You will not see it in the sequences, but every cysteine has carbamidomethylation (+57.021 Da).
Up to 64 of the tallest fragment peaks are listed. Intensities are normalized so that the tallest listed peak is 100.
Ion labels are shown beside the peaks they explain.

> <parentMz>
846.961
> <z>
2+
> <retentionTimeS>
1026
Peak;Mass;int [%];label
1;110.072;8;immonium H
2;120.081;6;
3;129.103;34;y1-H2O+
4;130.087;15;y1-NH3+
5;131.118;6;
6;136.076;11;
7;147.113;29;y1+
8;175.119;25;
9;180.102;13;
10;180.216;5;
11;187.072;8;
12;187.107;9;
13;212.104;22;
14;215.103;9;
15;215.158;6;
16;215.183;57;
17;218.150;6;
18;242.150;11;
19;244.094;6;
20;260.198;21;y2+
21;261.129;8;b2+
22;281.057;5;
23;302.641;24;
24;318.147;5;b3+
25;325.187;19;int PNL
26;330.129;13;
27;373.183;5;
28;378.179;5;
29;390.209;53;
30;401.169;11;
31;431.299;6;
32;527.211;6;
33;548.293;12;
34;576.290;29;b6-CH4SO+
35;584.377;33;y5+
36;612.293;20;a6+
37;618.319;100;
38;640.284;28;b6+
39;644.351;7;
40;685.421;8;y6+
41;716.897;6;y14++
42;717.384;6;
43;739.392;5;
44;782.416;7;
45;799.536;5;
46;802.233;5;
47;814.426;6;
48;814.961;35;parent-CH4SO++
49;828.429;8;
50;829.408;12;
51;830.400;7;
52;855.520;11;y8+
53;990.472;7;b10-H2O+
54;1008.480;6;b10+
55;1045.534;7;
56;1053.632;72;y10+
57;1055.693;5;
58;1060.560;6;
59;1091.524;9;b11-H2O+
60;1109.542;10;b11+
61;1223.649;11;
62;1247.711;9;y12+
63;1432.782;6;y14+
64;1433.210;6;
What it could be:
  LM(ox)GQGHPTGLTPNLLK (confidence 0.99)
Elemental formula: C74H125N21O22S
Share of listed intensity explained: 44%
Bonds covered: 9 of 15
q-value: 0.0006
Precursor neutral mass: 1691.907 Da

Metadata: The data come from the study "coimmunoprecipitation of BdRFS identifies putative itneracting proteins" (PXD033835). Taxon: Brachypodium distachyon. The protease here was trypsin. Measured on Q Exactive HF (HCD).